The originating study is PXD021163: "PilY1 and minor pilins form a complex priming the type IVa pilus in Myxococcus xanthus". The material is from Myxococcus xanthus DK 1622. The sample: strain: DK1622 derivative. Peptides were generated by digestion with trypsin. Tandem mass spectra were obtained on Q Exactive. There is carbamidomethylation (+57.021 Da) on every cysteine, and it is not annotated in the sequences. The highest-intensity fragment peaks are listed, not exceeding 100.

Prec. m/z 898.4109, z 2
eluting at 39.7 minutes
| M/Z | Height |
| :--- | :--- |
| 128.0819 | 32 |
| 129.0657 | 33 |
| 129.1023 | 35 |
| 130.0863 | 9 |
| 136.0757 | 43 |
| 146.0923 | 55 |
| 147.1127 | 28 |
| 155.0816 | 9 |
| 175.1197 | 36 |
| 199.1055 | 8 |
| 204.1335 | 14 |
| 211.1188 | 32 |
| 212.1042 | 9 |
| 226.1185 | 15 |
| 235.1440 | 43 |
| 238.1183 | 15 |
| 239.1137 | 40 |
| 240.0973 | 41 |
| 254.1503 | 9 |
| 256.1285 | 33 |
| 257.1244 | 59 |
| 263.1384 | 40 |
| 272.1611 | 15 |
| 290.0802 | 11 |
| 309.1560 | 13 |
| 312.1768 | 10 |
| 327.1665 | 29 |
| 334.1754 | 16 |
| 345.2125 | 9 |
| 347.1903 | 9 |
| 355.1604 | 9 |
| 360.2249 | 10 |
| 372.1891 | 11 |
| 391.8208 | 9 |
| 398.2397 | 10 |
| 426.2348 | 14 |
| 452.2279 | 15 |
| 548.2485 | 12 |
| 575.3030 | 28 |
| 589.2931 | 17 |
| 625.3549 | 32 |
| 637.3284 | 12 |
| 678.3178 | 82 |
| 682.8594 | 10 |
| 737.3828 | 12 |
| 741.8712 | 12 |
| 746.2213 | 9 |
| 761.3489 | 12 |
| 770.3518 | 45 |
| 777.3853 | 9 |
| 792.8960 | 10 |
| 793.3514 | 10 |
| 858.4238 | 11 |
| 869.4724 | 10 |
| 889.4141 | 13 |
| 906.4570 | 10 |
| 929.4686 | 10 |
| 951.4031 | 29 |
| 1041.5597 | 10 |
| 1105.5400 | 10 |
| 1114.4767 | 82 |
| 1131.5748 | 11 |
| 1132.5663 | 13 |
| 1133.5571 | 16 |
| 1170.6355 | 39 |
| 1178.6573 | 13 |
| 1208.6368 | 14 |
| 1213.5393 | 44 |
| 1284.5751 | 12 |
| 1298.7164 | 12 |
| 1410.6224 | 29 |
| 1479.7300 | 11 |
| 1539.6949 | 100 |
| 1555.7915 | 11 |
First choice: QQPGTAVYCTDLDAEK - almost certain, 99%
Error: -1.2 ppm
Intensity explained: 46%
Bond coverage: 8 of 15
Precursor neutral mass: 1794.807 Da
Order not shown by the fragments: P3-T5, C9-D11, L12-D13, A14-E15
Labelled peaks: y14 at 1539.6949 | y9 at 1114.4767 | b2 at 257.1244 | y14^2+ at 770.3518 | y10 at 1213.5393 | imm. Y at 136.0757 | b2-NH3 at 240.0973 | b2-H2O at 239.1137 | y1-H2O at 129.1023 | internal-PGT at 256.1285 | y8 at 951.4031 | internal-PGTA at 327.1665 | y1 at 147.1127 | y5 at 575.3030 | internal-PGTAVY at 589.2931 | internal-AVY at 334.1754 | internal-PGT-H2O at 238.1183 | internal-TAV at 272.1611 | internal-PGTAV at 426.2348 | y11 at 1284.5751 | y14-H2O^2+ at 761.3489 | y1-NH3 at 130.0863 | y3 at 347.1903 | internal-TAV-H2O at 254.1503